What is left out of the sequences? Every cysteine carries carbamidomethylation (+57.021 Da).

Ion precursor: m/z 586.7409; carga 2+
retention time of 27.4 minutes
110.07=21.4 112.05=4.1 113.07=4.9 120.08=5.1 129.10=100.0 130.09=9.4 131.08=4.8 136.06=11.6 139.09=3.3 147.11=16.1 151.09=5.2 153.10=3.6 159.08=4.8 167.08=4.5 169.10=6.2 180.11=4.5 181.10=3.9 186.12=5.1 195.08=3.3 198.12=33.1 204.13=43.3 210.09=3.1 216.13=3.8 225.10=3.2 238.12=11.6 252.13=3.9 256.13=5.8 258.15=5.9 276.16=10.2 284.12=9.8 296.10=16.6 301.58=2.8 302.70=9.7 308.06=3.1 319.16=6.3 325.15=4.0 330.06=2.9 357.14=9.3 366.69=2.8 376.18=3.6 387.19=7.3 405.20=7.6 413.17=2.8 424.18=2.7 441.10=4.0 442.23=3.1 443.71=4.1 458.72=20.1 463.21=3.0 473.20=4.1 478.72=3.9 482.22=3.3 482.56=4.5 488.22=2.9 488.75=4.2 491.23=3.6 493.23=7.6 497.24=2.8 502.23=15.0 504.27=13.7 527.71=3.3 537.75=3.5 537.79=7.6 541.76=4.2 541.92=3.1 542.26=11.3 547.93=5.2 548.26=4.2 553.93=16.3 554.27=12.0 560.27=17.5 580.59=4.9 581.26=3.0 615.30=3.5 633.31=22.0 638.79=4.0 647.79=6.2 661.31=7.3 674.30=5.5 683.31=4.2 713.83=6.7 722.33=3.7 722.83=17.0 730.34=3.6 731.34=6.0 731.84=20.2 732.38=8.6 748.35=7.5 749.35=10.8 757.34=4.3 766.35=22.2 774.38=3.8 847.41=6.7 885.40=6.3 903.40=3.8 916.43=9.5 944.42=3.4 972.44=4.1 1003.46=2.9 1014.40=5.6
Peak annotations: 147.11 -> y1 +K, 276.16 -> y2 +E, 405.20 -> y3 +E, 504.27 -> y4 +V, 633.31 -> y5 +E, 732.38 -> y6 +V, 366.69 -> y6++, 847.41 -> y7 +D, 1014.40 -> y8 +S(ph), 159.08 -> b2 +AS, 441.10 -> b4 +S(ph)D, 129.10 -> y1-H2O, 130.09 -> y1-NH3, 258.15 -> y2-H2O, 387.19 -> y3-H2O, 615.30 -> y5-H2O, 916.43 -> y8-H3PO4, 458.72 -> y8-H3PO4++, 1003.46 -> y9-H3PO4, 502.23 -> y9-H3PO4++, 308.06 -> b3-H2O, 131.08 -> a2
Likeliest peptide: ASS(ph)DVEVEEK [0.99]
Formula: C44H74N11O24P; Monoisotopic mass: 1171.4646 Da; Error: +2.3 ppm; Share of listed intensity explained: 34%; Bonds covered: 8 of 9; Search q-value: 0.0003; Source protein: PC4 and SFRS1-interacting protein (PSIP1, O75475); Protein's organism: Homo sapiens; Observed mass: 1171.467 Da

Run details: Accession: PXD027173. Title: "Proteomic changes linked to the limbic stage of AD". Sample organism: Homo sapiens. Conditions of this sample: material: brain tissue, hippocampal formation; clinical group: Alzheimer's disease (Braak stage III-IV); extract: Fe(III)-IMAC phosphopeptide enrichment. Protease: trypsin. Fragmentation was carried out by HCD, with Q Exactive HF as the instrument.